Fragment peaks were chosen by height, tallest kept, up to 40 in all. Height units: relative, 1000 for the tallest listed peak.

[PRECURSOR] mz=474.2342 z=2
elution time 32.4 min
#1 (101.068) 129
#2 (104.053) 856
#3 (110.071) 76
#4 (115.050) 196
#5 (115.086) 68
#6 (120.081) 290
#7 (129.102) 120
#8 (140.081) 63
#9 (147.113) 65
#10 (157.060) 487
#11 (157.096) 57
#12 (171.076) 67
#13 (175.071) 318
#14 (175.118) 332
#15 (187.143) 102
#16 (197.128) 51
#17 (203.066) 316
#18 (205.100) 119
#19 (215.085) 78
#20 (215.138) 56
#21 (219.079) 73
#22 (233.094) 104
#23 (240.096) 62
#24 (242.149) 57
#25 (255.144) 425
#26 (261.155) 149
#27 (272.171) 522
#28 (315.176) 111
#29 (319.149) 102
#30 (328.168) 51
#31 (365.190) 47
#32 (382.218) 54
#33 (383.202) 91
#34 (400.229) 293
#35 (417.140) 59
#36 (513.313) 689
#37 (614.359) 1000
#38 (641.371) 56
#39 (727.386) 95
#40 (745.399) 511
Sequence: SDMTLQPR
Reliability: 99%
Molecular formula: C38H66N12O14S
Intensity explained: 73%
Backbone bonds with an ion: 6 of 7
Neutral mass: 946.454 Da
Identified fragments: 614.359 -> y5; 104.053 -> M immonium; 513.313 -> y4; 272.171 -> y2; 745.399 -> y6; 255.144 -> y2-NH3; 175.118 -> y1; 175.071 -> a2; 203.066 -> b2; 400.229 -> y3; 205.100 -> int. MT-CO; 233.094 -> int. MT; 187.143 -> int. TL-CO; 727.386 -> y6-H2O; 383.202 -> y3-NH3; 215.085 -> int. MT-H2O; 417.140 -> b4-H2O; 242.149 -> int. LQ; 215.138 -> int. TL; 382.218 -> y3-H2O; 197.128 -> int. TL-H2O

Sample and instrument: Experimental condition: material: cell pellet. The digestion used trypsin. The experiment used Q Exactive as its mass spectrometer.